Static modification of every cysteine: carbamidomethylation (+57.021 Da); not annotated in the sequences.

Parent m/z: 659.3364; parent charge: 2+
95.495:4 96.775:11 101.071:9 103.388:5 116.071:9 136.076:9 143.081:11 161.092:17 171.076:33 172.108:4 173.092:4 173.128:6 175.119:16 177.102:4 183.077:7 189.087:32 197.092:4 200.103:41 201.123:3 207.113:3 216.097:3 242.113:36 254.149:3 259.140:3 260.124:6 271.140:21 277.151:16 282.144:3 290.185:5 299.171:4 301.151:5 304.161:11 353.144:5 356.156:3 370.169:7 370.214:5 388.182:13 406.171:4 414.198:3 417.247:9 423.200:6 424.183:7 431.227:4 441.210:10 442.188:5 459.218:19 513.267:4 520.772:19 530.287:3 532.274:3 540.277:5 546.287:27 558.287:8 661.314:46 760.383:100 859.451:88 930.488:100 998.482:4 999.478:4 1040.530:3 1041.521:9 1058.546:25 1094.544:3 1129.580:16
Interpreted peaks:
175.12 y(1) +R
304.16 y(2) +E
417.25 y(3) +L
532.27 y(4) +D
760.38 y(6) +ID
859.45 y(7) +V
930.49 y(8) +A
1058.55 y(9) +Q
1129.58 y(10) +A
189.09 b(2) +ST
260.12 b(3) +A
388.18 b(4) +Q
459.22 b(5) +A
558.29 b(6) +V
1040.53 y(9)-H2O
1041.52 y(9)-NH3
520.77 y(9)-H2O++
171.08 b(2)-H2O
242.11 b(3)-H2O
370.17 b(4)-H2O
441.21 b(5)-H2O
442.19 b(5)-NH3
540.28 b(6)-H2O
161.09 a(2)
431.23 a(5)
172.11 int(AQ-CO)
173.09 int(TA)
200.10 int(AQ)
271.14 int(AQA)
299.17 int(QAV)
301.15 int(TAQ)
101.07 imm(Q)
Candidate peptides:
* STAQAVIDDLER: 99%
Modifications: none
Chemical formula: C54H92N16O22
Monoisotopic mass: 1316.6572 Da
Error: +0.8 ppm
Explained intensity: 75%
Precursor neutral mass: 1316.658 Da
Order not shown by the fragments: S1-T2, I7-D8

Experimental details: The enzyme used for digestion was trypsin. Setup: Q Exactive, HCD.